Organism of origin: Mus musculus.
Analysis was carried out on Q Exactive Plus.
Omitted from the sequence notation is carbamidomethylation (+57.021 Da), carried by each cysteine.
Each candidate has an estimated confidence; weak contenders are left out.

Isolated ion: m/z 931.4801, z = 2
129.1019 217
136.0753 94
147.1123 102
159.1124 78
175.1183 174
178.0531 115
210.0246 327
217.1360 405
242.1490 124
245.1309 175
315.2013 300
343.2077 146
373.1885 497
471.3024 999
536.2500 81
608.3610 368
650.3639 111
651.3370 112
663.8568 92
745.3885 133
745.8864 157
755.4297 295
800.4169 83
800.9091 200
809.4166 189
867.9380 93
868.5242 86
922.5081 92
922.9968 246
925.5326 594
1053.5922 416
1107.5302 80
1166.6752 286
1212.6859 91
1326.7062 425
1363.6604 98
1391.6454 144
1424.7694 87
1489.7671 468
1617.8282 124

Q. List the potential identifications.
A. MLQYCLQGLFHPARK [0.99]

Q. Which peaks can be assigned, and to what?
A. y1-18 (129.1019); Y immonium (136.0753); y1 (147.1123); a2 (217.1360); internal LQ (242.1490); b2 (245.1309); b3 (373.1885); y4 (471.3024); b4 (536.2500); y5 (608.3610); y11(2+) (663.8568); y12(2+) (745.3885); y12(2+)+i (745.8864); y6 (755.4297); y13-17(2+) (800.9091); y13(2+) (809.4166); y8 (925.5326); y9 (1053.5922); b9 (1107.5302); y10 (1166.6752); y11 (1326.7062); a11 (1363.6604); b11 (1391.6454); y12 (1489.7671); y13 (1617.8282)